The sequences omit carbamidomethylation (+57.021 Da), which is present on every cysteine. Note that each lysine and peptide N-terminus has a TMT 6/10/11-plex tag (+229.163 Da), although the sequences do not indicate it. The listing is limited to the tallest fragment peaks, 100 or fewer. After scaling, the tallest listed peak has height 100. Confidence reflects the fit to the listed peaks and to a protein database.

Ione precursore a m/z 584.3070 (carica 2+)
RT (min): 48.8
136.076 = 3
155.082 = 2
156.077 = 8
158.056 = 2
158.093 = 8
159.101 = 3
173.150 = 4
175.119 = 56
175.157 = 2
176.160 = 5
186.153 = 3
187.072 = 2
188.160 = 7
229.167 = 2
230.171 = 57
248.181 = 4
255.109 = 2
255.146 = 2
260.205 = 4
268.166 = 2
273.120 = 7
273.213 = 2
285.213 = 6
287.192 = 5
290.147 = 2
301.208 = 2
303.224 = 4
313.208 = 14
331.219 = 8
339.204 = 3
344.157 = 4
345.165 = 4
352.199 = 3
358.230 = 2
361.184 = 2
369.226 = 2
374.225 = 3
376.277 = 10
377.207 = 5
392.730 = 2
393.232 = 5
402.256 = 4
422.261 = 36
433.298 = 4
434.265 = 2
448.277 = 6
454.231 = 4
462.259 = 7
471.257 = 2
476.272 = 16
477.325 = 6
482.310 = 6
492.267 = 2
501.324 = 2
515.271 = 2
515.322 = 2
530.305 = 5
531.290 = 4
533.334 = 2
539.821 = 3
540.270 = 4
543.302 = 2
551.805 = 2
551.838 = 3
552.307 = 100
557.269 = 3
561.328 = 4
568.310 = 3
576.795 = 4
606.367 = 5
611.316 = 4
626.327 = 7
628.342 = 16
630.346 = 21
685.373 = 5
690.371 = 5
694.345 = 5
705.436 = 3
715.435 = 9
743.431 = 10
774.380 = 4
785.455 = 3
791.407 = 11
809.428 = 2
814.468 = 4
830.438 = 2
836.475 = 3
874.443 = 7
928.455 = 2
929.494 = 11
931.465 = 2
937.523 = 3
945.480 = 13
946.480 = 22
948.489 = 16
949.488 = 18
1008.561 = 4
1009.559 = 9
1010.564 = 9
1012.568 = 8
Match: M(ox)YPGIADR
Confidence: 0.50
Also possible: M(ox)YPGLADR (prob. 0.50)
These differ only by I and L, which have the same mass.
Neutral mass: 1166.599 Da
Fragment ions for the first candidate: 175.119 (y1) | 290.147 (y2) | 361.184 (y3) | 531.290 (y5) | 628.342 (y6) | 791.407 (y7) | 377.207 (b1) | 540.270 (b2) | 694.345 (b4) | 158.093 (y1-NH3) | 273.120 (y2-NH3) | 344.157 (y3-NH3) | 611.316 (y6-NH3) | 774.380 (y7-NH3) | 476.272 (b2-CH4SO) | 630.346 (b4-CH4SO) | 743.431 (b5-CH4SO) | 814.468 (b6-CH4SO) | 929.494 (b7-CH4SO) | 552.307 (precursor-CH4SO²⁺) | 136.076 (Y immonium) | 230.171 (cleaved tag)

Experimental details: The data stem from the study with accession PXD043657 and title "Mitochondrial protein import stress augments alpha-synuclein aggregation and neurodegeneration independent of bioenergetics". Sample origin: Mus musculus. Sample conditions: material: spinal cord, Triton X-100 insoluble fraction; extract: 0.5% Triton X-100 insoluble fraction. Proteolytic enzyme: trypsin. Run on Orbitrap Fusion Lumos.